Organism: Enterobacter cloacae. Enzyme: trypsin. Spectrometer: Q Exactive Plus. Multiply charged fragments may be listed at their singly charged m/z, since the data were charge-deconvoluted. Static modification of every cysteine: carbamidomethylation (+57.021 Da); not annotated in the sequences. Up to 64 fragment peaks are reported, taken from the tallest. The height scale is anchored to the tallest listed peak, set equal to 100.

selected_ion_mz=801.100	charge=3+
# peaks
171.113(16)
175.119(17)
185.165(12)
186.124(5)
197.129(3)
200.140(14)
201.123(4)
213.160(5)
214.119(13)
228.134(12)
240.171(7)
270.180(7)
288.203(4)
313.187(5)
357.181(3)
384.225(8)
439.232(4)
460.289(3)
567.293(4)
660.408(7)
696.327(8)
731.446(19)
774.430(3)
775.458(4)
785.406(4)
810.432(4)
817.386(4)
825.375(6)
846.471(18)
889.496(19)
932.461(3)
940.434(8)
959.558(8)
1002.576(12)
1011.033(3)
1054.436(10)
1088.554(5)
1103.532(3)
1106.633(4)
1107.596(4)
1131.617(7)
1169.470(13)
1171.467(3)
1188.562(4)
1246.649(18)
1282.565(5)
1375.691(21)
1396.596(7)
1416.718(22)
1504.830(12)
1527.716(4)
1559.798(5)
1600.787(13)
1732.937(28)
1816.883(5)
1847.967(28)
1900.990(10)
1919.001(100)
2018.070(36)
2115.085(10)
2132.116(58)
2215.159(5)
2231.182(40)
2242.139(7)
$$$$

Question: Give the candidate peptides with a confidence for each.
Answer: AVVNVADLDRNQFLDASLTLAR
Confidence: secure, 99%

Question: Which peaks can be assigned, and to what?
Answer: 171.113 is b2 | 175.119 is y1 | 186.124 is int(VN-CO) | 201.123 is int(SL) | 214.119 is int(VN) | 270.180 is b3 | 313.187 is int(VVN) | 384.225 is b4 | 460.289 is y4 | 660.408 is y6 | 731.446 is y7 | 810.432 is y14++ | 846.471 is y8 | 959.558 is y9 | 1106.633 is y10 | 1504.830 is y13 | 1732.937 is y15 | 1847.967 is y16 | 1900.990 is y17-H2O | 1919.001 is y17 | 2018.070 is y18 | 2115.085 is y19-NH3 | 2132.116 is y19 | 2231.182 is y20

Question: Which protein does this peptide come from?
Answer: YaeQ family protein (P3S46_04130, A0AAW6NJU2), residues 10 to 31; it is shared, with other genes numbering 10.